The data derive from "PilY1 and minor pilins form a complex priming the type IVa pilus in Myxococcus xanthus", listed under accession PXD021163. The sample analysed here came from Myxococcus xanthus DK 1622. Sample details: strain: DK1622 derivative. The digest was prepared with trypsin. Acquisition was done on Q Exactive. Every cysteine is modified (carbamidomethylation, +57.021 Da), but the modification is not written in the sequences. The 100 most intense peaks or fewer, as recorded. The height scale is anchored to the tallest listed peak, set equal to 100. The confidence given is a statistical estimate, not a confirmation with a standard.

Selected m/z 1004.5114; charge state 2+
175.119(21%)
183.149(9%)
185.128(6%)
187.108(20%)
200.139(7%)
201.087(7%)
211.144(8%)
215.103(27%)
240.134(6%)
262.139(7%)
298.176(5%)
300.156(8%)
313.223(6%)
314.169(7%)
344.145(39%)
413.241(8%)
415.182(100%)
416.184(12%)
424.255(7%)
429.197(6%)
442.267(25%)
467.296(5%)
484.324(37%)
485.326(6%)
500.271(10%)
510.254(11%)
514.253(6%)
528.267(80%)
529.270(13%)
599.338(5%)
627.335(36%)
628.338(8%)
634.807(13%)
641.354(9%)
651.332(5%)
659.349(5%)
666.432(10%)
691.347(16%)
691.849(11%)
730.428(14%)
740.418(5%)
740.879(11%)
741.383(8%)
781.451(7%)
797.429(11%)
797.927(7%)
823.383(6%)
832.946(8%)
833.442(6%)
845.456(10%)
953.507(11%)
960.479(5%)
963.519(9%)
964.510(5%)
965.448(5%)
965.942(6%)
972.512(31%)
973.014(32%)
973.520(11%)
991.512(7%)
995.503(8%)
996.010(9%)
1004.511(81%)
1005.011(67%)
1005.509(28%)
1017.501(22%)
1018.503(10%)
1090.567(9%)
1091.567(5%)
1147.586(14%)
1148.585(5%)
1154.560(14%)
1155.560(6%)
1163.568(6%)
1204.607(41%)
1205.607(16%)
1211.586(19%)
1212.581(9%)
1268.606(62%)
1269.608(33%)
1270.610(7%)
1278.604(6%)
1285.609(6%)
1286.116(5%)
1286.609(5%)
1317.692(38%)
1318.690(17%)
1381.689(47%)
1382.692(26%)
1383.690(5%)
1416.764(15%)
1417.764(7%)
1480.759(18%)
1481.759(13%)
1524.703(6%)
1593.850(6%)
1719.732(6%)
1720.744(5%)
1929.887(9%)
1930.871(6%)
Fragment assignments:
175.12 y_1 +R
484.32 y_4 +PLV
730.43 y_6 +M(+15.99)V
845.46 y_7 +D
960.48 y_8 +D
1017.50 y_9 +G
1154.56 y_10 +H
1211.59 y_11 +G
1268.61 y_12 +G
634.81 y_12^2+
1381.69 y_13 +L
691.35 y_13^2+
1480.76 y_14 +V
740.88 y_14^2+
1593.85 y_15 +L
832.95 y_16^2+ +A
215.10 b_2 +DV
344.15 b_3 +E
415.18 b_4 +A
528.27 b_5 +L
627.34 b_6 +V
740.42 b_7 +L
991.51 b_10 +GGH
1163.57 b_12 +GD
1278.60 b_13 +D
1524.70 b_15 +M(+15.99)V
467.30 y_4-17
666.43 y_6-64
953.51 y_9-64
1090.57 y_10-64
1147.59 y_11-64
1204.61 y_12-64
1317.69 y_13-64
659.35 y_13-64^2+
1416.76 y_14-64
510.25 b_5-18
187.11 a_2
500.27 a_5
599.34 a_6
972.51 prec-64^2+
995.50 prec-18^2+
1004.51 prec^2+
183.15 int. PL-28
201.09 int. EA
211.14 int. PL
300.16 int. VEA
314.17 int. EAL
413.24 int. VEAL
416.18 b_4 isotope
485.33 y_4 isotope
529.27 b_5 isotope
628.34 b_6 isotope
691.85 y_13^2+ isotope
741.38 y_14^2+ isotope
833.44 y_16^2+ isotope
973.01 prec-64^2+ isotope
973.52 prec-64^2+ 2nd isotope
996.01 prec-18^2+ isotope
1005.01 prec^2+ isotope
1005.51 prec^2+ 2nd isotope
1018.50 y_9 isotope
1091.57 y_10-64 isotope
1148.59 y_11-64 isotope
1155.56 y_10 isotope
1205.61 y_12-64 isotope
1212.58 y_11 isotope
1269.61 y_12 isotope
1270.61 y_12 2nd isotope
1318.69 y_13-64 isotope
1382.69 y_13 isotope
1383.69 y_13 2nd isotope
1417.76 y_14-64 isotope
1481.76 y_14 isotope
Peptide matches:
- DVEALVLGGHGDDM(+15.99)VPLVR (99%)
Error: -0.6 ppm
Explained intensity: 88%
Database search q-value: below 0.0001
Protein: Malate dehydrogenase (mdh, Q6ZZC6)
Organism: Myxococcus xanthus
Observed mass: 2007.008 Da
Residues whose order the peaks leave open: D1-V2, M14-V15, P16-V18
Likely co-fragmented peptide: IAKEPISLETPIGEEEDSHLGDFIEDK, 3+, precursor 1004.50. Ions: b_2 185.13, y_2 262.14, b_3 313.22, b_4 442.27, y_5 651.33, y_7 823.38, y_15 1719.73